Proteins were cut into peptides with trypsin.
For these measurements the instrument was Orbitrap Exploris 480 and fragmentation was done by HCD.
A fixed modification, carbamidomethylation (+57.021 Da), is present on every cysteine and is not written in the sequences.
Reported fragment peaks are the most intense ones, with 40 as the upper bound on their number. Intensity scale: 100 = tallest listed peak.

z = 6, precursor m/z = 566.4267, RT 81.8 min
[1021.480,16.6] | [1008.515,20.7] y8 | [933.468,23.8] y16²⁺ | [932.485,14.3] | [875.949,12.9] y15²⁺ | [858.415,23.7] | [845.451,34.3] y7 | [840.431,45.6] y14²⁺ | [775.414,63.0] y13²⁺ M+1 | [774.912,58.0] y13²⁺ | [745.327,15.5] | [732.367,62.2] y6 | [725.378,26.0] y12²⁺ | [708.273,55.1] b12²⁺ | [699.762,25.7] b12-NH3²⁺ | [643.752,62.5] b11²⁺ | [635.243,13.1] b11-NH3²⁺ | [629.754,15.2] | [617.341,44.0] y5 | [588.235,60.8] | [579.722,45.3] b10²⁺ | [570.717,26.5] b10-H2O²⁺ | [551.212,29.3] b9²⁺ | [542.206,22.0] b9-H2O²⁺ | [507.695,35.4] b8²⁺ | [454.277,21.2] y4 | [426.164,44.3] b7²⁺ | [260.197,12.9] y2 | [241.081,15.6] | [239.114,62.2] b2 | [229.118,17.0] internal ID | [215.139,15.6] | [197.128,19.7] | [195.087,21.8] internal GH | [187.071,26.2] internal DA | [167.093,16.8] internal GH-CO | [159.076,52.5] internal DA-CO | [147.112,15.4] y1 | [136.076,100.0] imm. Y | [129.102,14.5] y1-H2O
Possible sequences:
1. THSCNHNYSGQEIDAMVDRGIYLDYGHLK: 99%
Mass error: -4.0 ppm | Explained intensity: 85% | Cleavages seen: 19 of 28 | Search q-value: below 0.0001 | Residues the ladder does not order: T1-H2, S3-N7, D18-I21, G26-H27